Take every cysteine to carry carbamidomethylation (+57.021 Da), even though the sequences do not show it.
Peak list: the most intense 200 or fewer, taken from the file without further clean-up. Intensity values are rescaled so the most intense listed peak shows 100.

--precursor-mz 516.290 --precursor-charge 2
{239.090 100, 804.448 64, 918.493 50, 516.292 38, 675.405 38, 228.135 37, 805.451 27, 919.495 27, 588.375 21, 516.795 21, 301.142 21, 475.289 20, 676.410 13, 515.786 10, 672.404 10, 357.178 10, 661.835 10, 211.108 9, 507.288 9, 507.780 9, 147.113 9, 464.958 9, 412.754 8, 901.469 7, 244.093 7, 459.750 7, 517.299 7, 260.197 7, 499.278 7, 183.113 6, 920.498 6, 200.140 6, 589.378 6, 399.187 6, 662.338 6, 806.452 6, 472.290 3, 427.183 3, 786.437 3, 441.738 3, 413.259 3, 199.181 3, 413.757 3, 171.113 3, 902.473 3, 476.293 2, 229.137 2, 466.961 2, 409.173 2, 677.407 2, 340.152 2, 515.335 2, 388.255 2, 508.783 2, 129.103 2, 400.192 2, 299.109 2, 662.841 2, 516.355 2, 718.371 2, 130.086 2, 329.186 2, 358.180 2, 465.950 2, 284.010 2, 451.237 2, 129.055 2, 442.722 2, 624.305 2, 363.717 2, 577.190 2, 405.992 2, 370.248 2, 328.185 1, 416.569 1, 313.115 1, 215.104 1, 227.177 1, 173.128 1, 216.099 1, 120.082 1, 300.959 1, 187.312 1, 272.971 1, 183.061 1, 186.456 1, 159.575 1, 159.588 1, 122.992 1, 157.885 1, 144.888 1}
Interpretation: INQ[Deamidated]SLSQLK
Confidence: 75%
Alternatives: INESLSQLK - 20%
More than one peptide fits the precursor and some of the fragments.
Observed mass: 1030.565 Da
Assignments, taking the likeliest candidate: 147.113 y1, 260.197 y2, 388.255 y3, 475.289 y4, 588.375 y5, 675.405 y6, 804.448 y7, 918.493 y8, 459.750 y8++, 228.135 b2, 357.178 b3, 129.103 y1-H2O, 130.086 y1-NH3, 370.248 y3-H2O, 786.437 y7-H2O, 901.469 y8-NH3, 451.237 y8-NH3++, 211.108 b2-NH3, 340.152 b3-NH3, 427.183 b4-NH3, 200.140 a2, 329.186 a3, 507.288 parent-H2O++, 507.780 parent-NH3++, 516.292 parent++, 216.099 int SQ, 244.093 int NQ[Deamidated], 229.137 b2 M+1, 358.180 b3 M+1, 476.293 y4 M+1, 516.795 parent++ M+1, 517.299 parent++ M+2, 589.378 y5 M+1, 676.410 y6 M+1, 677.407 y6 M+2, 805.451 y7 M+1, 806.452 y7 M+2, 902.473 y8-NH3 M+1, 919.495 y8 M+1, 920.498 y8 M+2

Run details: Taxon: Homo sapiens. Proteins were proteolysed with trypsin. The method of fragmentation was HCD.